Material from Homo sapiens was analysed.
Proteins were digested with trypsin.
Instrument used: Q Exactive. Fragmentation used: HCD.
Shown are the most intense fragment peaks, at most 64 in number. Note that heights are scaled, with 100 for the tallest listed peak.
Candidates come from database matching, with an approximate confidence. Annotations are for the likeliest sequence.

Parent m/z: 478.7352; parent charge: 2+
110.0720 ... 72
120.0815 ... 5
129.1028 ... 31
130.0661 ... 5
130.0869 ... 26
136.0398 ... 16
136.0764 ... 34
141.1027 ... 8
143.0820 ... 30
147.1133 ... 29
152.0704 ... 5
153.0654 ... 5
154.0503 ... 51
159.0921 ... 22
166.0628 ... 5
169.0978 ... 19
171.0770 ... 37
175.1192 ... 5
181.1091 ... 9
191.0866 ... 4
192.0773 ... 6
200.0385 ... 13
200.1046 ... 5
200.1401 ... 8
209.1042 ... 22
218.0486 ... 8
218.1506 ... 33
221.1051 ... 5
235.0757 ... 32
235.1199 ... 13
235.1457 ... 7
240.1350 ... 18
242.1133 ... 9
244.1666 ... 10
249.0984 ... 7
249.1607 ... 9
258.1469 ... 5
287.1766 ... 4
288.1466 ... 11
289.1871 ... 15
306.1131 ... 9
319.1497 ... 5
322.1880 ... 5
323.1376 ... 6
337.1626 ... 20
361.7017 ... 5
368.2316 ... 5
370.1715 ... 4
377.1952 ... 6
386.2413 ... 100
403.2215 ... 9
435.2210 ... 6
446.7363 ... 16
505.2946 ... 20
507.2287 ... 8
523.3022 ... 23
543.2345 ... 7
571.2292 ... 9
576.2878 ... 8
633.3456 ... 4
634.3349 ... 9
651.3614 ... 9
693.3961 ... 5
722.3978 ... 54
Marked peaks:
* 147.1133 = y1 +K
* 218.1506 = y2 +A
* 289.1871 = y3 +A
* 386.2413 = y4 +P
* 523.3022 = y5 +H
* 651.3614 = y6 +Q
* 722.3978 = y7 +A
* 361.7017 = y7 2+
* 435.2210 = y8 2+ +M(+15.99)
* 235.0757 = b2 +SM(+15.99)
* 306.1131 = b3 +A
* 571.2292 = b5 +QH
* 129.1028 = y1-H2O
* 130.0869 = y1-NH3
* 200.1401 = y2-H2O
* 368.2316 = y4-H2O
* 634.3349 = y6-NH3
* 403.2215 = y8-CH4SO 2+
* 171.0770 = b2-CH4SO
* 242.1133 = b3-CH4SO
* 370.1715 = b4-CH4SO
* 543.2345 = a5
* 446.7363 = prec-CH4SO 2+
* 141.1027 = int. PA-CO
* 143.0820 = int. AA
* 169.0978 = int. PA
* 200.1046 = int. AQ
* 235.1199 = int. HP
* 240.1350 = int. PAA
* 337.1626 = int. AQH
* 377.1952 = int. HPAA
* 110.0720 = immonium H
Proposed sequence: SM(+15.99)AQHPAAK, confident, 99%
Molecular formula: C39H65N13O13S; Calculated monoisotopic mass: 955.4546 Da; Precursor mass error: +1.4 ppm; Bond coverage: 8 of 8; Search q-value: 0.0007; From protein: Phosphoenolpyruvate carboxykinase, cytosolic [GTP] (PCK1, P35558); Protein's organism: Homo sapiens; Precursor neutral mass: 955.456 Da; Specificity: one end was not made by the enzyme; Order not fixed by the main ion series: none